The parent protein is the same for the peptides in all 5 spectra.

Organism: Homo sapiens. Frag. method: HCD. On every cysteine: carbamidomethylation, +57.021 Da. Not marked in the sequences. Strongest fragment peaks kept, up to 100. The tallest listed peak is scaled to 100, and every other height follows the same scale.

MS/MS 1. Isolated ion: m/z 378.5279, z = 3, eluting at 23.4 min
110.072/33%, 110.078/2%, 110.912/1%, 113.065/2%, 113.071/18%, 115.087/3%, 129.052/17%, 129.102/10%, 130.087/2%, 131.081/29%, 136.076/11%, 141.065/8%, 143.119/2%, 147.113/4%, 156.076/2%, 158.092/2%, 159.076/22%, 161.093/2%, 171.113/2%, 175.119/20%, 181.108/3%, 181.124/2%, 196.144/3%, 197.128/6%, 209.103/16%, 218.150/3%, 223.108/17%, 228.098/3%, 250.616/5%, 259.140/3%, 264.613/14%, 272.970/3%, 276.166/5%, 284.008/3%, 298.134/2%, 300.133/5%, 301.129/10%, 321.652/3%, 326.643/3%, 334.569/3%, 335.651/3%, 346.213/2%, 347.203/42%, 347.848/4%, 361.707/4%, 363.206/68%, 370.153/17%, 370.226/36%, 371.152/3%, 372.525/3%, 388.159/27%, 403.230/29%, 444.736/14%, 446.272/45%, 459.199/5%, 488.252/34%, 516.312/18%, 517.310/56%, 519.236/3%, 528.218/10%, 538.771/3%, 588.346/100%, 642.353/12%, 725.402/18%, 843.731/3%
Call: GTSYHAAVATR [almost certain]
Annotated peaks:
588.346 → y6
363.206 → y7++
517.310 → y5
446.272 → y4
347.203 → y3
488.252 → y9++
110.072 → imm H
131.081 → a2
388.159 → internal SYH
159.076 → b2
175.119 → y1
725.402 → y7
370.153 → internal SYH-H2O
209.103 → internal HA
444.736 → y8++
264.613 → b5-H2O++
136.076 → imm Y
301.129 → internal YH
528.218 → b5-H2O
141.065 → b2-H2O
276.166 → y2
300.133 → b6-H2O++
459.199 → internal SYHA
372.525 → precursor-H2O+++
538.771 → y10++
259.140 → y2-NH3
181.108 → internal HA-CO
335.651 → b7-H2O++
228.098 → b3-H2O
158.092 → y1-NH3
143.119 → internal AV-CO
171.113 → internal AV

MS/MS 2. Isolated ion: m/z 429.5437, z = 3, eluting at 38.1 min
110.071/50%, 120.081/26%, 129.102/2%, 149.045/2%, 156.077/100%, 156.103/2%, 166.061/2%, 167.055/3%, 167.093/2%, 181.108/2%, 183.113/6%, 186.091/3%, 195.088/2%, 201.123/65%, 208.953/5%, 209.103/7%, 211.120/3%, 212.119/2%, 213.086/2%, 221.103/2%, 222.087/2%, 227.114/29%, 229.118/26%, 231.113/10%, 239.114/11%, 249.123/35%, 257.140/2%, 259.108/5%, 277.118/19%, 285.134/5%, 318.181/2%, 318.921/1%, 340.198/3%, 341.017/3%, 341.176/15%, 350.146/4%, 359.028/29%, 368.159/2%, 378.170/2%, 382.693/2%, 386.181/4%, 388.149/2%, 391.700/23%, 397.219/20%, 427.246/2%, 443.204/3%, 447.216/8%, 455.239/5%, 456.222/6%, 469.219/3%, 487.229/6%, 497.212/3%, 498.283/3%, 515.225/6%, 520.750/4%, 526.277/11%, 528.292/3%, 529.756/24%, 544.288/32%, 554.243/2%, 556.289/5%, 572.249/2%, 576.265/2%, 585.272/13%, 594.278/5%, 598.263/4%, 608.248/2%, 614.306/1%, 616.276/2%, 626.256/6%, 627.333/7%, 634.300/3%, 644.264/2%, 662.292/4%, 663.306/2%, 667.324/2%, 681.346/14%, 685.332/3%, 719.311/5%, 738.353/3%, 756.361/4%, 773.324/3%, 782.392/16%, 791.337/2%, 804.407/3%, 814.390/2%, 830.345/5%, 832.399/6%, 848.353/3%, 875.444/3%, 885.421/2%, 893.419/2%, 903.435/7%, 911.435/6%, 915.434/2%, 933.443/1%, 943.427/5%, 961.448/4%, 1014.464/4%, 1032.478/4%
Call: VEFETHFGIAH [almost certain]
Annotated peaks:
156.077 → y1
201.123 → a2
110.071 → imm H
249.123 → internal EF-CO
544.288 → y5
227.114 → y2
120.081 → imm F
229.118 → b2
529.756 → y9++
391.700 → y7++
397.219 → y4
277.118 → internal EF
782.392 → y7
341.176 → y6++
681.346 → y6
585.272 → y10-H2O++
239.114 → internal TH
447.216 → y8-H2O++
209.103 → y2-H2O
911.435 → y8
456.222 → y8++
515.225 → internal FETH
259.108 → internal EF-H2O
594.278 → y10++
455.239 → internal HFGI
285.134 → internal HF
520.750 → y9-H2O++
350.146 → internal ETH-H2O
386.181 → internal THF
443.204 → internal THFG
340.198 → y3
211.120 → internal TH-CO
318.181 → internal FGI
893.419 → y8-H2O
382.693 → y7-H2O++
368.159 → internal ETH
221.103 → internal TH-H2O
257.140 → internal HF-CO

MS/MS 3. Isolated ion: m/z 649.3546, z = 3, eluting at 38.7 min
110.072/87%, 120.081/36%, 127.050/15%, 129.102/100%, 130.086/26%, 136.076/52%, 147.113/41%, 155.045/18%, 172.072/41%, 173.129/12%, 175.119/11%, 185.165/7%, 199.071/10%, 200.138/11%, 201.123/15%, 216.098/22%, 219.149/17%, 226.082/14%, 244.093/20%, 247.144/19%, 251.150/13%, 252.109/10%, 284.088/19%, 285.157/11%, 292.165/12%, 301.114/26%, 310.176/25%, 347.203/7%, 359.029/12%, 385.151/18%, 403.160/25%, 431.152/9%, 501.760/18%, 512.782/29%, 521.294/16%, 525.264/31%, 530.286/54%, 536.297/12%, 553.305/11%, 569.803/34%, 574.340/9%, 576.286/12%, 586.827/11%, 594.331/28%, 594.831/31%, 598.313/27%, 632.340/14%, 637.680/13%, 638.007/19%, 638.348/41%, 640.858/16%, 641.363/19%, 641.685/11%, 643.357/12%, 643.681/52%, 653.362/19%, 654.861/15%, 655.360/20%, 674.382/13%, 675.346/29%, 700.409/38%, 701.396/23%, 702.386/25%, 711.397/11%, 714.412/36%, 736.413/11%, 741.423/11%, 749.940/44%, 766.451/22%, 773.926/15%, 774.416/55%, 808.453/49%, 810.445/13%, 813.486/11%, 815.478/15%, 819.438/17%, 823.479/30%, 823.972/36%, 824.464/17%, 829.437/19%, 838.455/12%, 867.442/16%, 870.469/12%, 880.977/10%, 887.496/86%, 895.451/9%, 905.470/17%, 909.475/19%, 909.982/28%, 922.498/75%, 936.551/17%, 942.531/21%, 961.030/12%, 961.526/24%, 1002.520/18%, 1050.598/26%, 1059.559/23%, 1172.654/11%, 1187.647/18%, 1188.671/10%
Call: KGNEFVVIHNGIITNYK [almost certain]
Annotated peaks:
129.102 → y1-H2O
110.072 → imm H
887.496 → b8
922.498 → y8
774.416 → b7
530.286 → y9++
643.681 → precursor-NH3+++
136.076 → imm Y
808.453 → y7
172.072 → internal GN
147.113 → y1
638.348 → y5
120.081 → imm F
569.803 → b10++
525.264 → y4
512.782 → b9++
675.346 → b6
909.982 → y16++ isotope
598.313 → b11++
130.086 → y1-NH3
301.114 → internal GNE
702.386 → b13-H2O++
310.176 → y2
1059.559 → y9
216.098 → internal TN
244.093 → internal NE
655.360 → b12++ isotope
909.475 → y16++
247.144 → internal FV
905.470 → y8-NH3
219.149 → internal FV-CO
654.861 → b12++
226.082 → internal NE-H2O
251.150 → internal IH
576.286 → b5
870.469 → b8-NH3
292.165 → y2-H2O
643.357 → precursor-H2O+++
285.157 → internal NGI
586.827 → y10++
1172.654 → y10
711.397 → b13++
252.109 → internal HN
880.977 → y15++

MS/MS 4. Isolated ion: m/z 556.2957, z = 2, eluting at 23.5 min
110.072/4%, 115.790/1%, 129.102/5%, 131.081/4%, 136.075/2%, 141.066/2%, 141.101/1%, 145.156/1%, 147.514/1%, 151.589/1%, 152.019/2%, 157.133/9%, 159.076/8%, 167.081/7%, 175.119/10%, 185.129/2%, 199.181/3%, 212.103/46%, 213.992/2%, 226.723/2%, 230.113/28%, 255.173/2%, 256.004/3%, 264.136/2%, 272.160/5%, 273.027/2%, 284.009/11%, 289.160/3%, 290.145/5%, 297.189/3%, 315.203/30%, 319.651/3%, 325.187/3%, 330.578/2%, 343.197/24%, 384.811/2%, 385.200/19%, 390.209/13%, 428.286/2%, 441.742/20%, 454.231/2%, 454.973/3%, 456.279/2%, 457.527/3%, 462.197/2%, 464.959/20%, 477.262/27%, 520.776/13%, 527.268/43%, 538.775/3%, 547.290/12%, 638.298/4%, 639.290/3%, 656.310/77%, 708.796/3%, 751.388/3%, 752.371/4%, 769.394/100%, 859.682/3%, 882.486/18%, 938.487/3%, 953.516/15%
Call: ASAIIEHTNR [almost certain]
Annotated peaks:
769.394 → y6
656.310 → y5
212.103 → b3-H2O
527.268 → y4
315.203 → a4
230.113 → b3
477.262 → y8++
343.197 → b4
441.742 → y7++
385.200 → y6++
882.486 → y7
953.516 → y8
390.209 → y3
520.776 → y9++
547.290 → precursor-H2O++
175.119 → y1
157.133 → internal AI-CO
159.076 → b2
272.160 → internal SAI
752.371 → y6-NH3
638.298 → y5-H2O
131.081 → a2
110.072 → imm H
325.187 → b4-H2O
639.290 → y5-NH3
751.388 → y6-H2O
319.651 → y5-H2O++
289.160 → y2
456.279 → b5
428.286 → a5
141.066 → b2-H2O
185.129 → internal AI

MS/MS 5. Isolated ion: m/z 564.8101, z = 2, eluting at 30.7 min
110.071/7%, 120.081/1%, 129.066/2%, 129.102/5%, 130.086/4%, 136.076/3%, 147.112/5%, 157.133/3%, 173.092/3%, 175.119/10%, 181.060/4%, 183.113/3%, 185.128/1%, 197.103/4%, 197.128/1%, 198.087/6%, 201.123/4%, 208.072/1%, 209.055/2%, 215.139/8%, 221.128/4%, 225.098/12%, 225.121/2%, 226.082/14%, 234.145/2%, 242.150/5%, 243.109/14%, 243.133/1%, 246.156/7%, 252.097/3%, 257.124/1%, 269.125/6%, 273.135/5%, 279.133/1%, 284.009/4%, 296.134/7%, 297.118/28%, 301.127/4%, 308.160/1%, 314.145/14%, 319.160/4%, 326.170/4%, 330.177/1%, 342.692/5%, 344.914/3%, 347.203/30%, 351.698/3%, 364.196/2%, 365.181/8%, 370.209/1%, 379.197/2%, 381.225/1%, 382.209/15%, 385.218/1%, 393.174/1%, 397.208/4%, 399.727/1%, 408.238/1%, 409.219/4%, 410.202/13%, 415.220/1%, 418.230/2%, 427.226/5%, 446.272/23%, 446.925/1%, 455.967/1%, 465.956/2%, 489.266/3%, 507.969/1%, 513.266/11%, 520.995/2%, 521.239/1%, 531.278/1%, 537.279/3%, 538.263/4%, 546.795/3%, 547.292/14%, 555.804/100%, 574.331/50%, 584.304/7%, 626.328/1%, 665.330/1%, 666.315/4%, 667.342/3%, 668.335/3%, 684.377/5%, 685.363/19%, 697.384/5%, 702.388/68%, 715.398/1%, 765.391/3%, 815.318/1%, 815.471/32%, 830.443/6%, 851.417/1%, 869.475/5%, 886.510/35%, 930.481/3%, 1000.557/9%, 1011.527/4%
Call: QNALQQVTAR [almost certain]
Annotated peaks:
555.804 → precursor-H2O++
702.388 → y6
574.331 → y5
886.510 → y8
815.471 → y7
347.203 → y3
297.118 → b3-NH3
446.272 → y4
685.363 → y6-NH3
314.145 → b3
226.082 → b2-NH3
243.109 → b2
410.202 → b4-NH3
225.098 → b2-H2O
175.119 → y1
1000.557 → y9
296.134 → b3-H2O
246.156 → y2
342.692 → y6-H2O++
242.150 → internal LQ
427.226 → b4
684.377 → y6-H2O
869.475 → y8-NH3
538.263 → b5-NH3
201.123 → internal VT
666.315 → b6-NH3
409.219 → b4-H2O
537.279 → b5-H2O
351.698 → y6++
157.133 → internal AL-CO
173.092 → internal TA
183.113 → internal VT-H2O
765.391 → b7-NH3
408.238 → y7++
665.330 → b6-H2O
257.124 → internal QQ
399.727 → y7-NH3++
330.177 → y3-NH3
370.209 → internal LQQ
185.128 → internal AL

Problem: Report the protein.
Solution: Glutamine--fructose-6-phosphate aminotransferase [isomerizing] 2 (GFPT2, O94808).

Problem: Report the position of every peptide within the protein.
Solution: VEFETHFGIAH (80-90), KGNEFVVIHNGIITNYK (111-127), ASAIIEHTNR (264-273), GTSYHAAVATR (376-386), QNALQQVTAR (604-613).

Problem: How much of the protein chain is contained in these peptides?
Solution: They cover 59 of 682 residues (9%).